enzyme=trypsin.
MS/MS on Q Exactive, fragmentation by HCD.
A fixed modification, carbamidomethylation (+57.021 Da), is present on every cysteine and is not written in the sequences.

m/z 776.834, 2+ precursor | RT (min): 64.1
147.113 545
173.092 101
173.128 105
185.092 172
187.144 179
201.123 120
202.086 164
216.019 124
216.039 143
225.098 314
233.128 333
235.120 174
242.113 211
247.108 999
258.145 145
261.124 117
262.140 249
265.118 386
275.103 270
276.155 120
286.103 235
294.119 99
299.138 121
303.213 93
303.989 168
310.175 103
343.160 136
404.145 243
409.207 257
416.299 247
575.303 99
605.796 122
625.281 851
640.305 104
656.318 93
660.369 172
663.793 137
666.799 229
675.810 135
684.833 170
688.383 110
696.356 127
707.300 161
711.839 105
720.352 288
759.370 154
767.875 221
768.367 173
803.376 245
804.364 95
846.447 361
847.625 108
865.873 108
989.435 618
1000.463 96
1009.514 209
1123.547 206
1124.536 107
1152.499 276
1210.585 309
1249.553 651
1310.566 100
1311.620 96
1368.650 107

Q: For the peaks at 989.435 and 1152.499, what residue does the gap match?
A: The gap amounts to 163.064; the matching residue is tyrosine (Y) at residue mass 163.063.

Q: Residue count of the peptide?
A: 13 amino acid residues.

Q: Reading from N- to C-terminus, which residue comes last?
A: Lysine [K].

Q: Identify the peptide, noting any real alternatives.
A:
1) DSTPYGEYGSWYK	99%

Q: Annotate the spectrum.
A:
  147.113 y1
  310.175 y2
  640.305 y5
  803.376 y6
  989.435 y8
  1152.499 y9
  1249.553 y10
  625.281 y10++
  675.810 y11++
  666.799 y11-H2O++
  286.103 b3-H2O

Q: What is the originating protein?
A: Kinesin light chain (KLC2, A0AAA9S260), residues 427 to 439.